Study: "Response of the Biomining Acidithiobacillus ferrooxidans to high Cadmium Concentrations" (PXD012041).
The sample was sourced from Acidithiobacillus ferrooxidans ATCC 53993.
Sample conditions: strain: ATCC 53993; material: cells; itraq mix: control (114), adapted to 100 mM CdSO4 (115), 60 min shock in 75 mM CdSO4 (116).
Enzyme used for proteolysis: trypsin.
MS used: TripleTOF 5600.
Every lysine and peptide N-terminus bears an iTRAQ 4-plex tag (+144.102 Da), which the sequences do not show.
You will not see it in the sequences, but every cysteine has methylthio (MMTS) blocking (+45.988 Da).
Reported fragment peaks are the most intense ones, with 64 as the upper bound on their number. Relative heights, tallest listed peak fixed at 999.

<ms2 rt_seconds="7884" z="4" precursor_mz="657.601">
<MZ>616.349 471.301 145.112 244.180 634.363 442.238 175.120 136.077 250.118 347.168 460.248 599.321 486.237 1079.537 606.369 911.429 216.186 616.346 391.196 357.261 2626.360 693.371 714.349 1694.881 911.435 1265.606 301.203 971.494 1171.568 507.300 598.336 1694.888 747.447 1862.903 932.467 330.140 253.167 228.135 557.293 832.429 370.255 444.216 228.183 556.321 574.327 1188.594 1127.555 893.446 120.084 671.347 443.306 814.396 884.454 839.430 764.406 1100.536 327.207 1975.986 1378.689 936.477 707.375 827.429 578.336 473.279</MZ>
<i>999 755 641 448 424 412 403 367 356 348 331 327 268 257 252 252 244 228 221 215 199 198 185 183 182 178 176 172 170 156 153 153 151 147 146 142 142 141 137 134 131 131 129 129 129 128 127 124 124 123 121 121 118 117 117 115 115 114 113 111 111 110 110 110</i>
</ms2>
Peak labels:
175.120 y1 +R
347.168 y3 +GD
616.349 y5 +LR
1188.594 y11
1694.888 y14 +SFK
244.180 b1 +V
357.261 b2 +I
471.301 b3 +N
634.363 b4 +Y
747.447 b5 +L
330.140 y3-NH3
486.237 y4-NH3
598.336 y5-H2O
599.321 y5-NH3
714.349 y6-NH3
827.429 y7-NH3
884.454 y8-NH3
442.238 y8-H2O++
971.494 y9-NH3
1100.536 y10-NH3
1171.568 y11-NH3
839.430 y14-NH3++
932.467 y16-NH3++
1127.555 y19-NH3++
216.186 a1
443.306 a3
606.369 a4
228.135 int(IN)
391.196 int(INY)
507.300 int(SFK)
120.084 F immonium
136.077 Y immonium
Candidates:
#1 VINYLADSFKAESGIDLRGDR (0.99)
PTMs: only the fixed ones | Monoisotopic mass: 2626.3958 Da | Source protein: Chaperone protein DnaK (dnaK, B5ENA3) | Protein positions: 236-256